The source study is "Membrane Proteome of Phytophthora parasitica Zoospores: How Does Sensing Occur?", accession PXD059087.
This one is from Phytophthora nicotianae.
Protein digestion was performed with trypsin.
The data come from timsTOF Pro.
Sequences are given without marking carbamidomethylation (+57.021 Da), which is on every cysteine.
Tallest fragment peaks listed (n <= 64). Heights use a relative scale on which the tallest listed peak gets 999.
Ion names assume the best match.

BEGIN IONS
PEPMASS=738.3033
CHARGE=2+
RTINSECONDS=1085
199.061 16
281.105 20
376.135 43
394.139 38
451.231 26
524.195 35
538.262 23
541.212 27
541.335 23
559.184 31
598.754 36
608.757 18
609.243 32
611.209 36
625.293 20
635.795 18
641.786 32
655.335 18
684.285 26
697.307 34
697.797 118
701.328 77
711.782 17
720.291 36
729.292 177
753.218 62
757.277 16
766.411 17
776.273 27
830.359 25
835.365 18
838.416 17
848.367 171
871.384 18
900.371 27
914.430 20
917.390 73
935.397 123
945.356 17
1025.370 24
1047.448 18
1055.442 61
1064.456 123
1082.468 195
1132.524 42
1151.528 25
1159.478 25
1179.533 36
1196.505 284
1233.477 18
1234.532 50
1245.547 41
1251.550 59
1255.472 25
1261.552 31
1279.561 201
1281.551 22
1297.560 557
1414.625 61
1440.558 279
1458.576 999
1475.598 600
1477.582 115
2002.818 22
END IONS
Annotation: y3-H2O = 376.14, y3 = 394.14, b4 = 451.23, b5 = 538.26, y4 = 541.21, b10++ = 598.75, y5-NH3 = 611.21, b6 = 701.33, precursor-H2O++ = 729.29, y6-H2O = 757.28, b7-H2O = 830.36, b7 = 848.37, b8-H2O = 917.39, b8 = 935.40, y8 = 1025.37, b9-H2O = 1064.46, b9 = 1082.47, b10 = 1196.51, y10 = 1233.48, b11-H2O = 1279.56, b11 = 1297.56, precursor = 1475.60
Plausible peptides:
  ELAHSYM(ox)SFNTC, probability 0.99
PTMs: oxidation on M7; Theoretical neutral mass: 1474.5857 Da; Mass error: +4.3 ppm; Explained intensity: 52%; Bonds covered: 9 of 11; Measured neutral mass: 1474.592 Da; Specificity: one end was not made by the enzyme; Stretches of unproven order: E1-L2, A3-H4